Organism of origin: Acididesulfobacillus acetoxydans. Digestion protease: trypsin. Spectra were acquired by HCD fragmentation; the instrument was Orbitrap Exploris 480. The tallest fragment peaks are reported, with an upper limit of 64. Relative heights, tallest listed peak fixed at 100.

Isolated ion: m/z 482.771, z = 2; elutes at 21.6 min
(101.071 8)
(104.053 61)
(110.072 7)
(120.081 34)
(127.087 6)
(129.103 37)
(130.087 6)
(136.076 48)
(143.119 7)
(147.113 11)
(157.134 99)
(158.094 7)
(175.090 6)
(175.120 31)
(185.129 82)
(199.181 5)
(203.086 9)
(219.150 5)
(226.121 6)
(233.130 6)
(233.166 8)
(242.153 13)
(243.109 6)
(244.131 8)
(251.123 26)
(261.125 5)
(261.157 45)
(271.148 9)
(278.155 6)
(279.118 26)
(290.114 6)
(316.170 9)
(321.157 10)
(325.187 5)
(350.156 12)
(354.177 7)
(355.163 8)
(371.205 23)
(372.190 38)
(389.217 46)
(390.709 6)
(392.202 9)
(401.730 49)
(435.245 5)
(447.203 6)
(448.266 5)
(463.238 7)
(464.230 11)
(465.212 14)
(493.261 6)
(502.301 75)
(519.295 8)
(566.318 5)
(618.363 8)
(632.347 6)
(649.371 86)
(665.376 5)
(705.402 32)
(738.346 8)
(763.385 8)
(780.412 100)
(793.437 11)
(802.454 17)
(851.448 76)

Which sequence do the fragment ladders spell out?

The precursor's neutral mass is 963.527 Da, given m/z 482.771 and charge 2+.

y ladder (C-terminus first), start = water + proton (19.018):
y1 147.113: +128.095 = K
y2 261.157: +114.044 = N
y3 389.217: +128.060 = Q
y4 502.301: +113.084 = L/I
y5 649.371: +147.070 = F
y6 780.412: +131.041 = M
y7 851.448: +71.036 = A
Last y ion to MH+: 113.09 = L/I

b ions read from the N-terminal end; the starting point is a proton (1.007):
b2 185.129: +184.122 = perhaps A + L/I (order unknown)
b3 316.170: +131.041 = M
b4 463.238: +147.068 = F

Answer: the peptide is LAMFIQNK, with calculated mass 963.521 Da. The ladders do not distinguish L from I.

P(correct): 0.99
Annotation:
780.412 y_6+
157.134 a_2+
649.371 y_5+
185.129 b_2+
851.448 y_7+
502.301 y_4+
104.053 M immonium
389.217 y_3+
261.157 y_2+
372.190 y_3-NH3+
129.103 y_1-H2O+
120.081 F immonium
251.123 internal-MF-CO
279.118 internal-MF
371.205 y_3-H2O+
242.153 internal-IQ
350.156 internal-AMF
147.113 y_1+
316.170 b_3+
203.086 internal-AM
392.202 internal-MFI
244.131 y_2-NH3+
101.071 Q immonium
763.385 y_6-NH3+
463.238 b_4+
243.109 internal-QN
175.090 internal-AM-CO
390.709 y_6++
130.087 y_1-NH3+
632.347 y_5-NH3+
435.245 a_4+
325.187 y_5++
Likely also present: YPSVAGIMK, charge 2, m/z 483.26; its peaks: b_2+ 261.125, y_2+ 278.155, y_5+ 519.295, y_6+ 618.363, y_7+ 705.402, y_8+ 802.454